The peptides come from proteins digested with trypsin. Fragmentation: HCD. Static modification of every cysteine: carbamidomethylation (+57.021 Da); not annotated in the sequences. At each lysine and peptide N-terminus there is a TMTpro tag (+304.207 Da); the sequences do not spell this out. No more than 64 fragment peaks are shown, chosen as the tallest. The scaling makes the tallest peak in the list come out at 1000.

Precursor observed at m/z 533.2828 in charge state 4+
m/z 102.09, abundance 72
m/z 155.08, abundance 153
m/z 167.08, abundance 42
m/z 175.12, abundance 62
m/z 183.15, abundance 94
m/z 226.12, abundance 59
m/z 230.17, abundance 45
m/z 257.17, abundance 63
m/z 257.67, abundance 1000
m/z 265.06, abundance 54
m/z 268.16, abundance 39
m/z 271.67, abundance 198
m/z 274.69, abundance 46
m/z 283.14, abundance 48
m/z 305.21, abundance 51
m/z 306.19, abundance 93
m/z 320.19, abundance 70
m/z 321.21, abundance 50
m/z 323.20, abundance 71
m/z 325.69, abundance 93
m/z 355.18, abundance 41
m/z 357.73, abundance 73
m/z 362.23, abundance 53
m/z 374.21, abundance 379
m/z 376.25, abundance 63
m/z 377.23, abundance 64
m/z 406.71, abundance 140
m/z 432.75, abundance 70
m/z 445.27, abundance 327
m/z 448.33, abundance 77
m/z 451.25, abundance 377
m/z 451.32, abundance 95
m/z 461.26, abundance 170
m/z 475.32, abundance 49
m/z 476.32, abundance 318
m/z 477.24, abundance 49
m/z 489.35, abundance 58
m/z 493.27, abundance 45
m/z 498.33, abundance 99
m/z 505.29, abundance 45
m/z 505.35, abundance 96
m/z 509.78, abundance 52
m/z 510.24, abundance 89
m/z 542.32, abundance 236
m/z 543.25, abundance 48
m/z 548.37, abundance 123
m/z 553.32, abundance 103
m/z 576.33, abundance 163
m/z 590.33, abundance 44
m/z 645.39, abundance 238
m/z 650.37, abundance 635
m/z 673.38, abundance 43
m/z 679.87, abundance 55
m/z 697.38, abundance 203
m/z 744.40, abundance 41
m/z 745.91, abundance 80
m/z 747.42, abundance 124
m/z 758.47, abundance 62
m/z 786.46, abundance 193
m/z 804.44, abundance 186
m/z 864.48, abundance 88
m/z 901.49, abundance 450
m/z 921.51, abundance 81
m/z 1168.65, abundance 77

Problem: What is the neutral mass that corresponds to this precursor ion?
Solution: The m/z less the proton mass (1.00728), all multiplied by 4, is 2129.102 Da.

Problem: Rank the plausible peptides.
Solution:
1. AS[Phospho]PPPQGPLPGPPGALHR - 0.99

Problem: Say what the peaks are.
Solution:
mz,ion
155.08,internal GP
175.12,y1
226.12,internal PQ
265.06,internal S[Phospho]P
268.16,internal GPL
283.14,internal PQG
305.21,tag ion
325.69,y6^2
374.21,y7^2
376.25,b1
445.27,b2-H3PO4
451.25,y9^2
477.24,internal PPPQG
493.27,internal PQGPL
542.32,b3-H3PO4
543.25,b2
553.32,y5
590.33,internal PPQGPL
650.37,y6
697.38,y14^2
745.91,y15^2
747.42,y7
804.44,y8
864.48,b6-H3PO4
901.49,y9
921.51,b7-H3PO4
1168.65,y12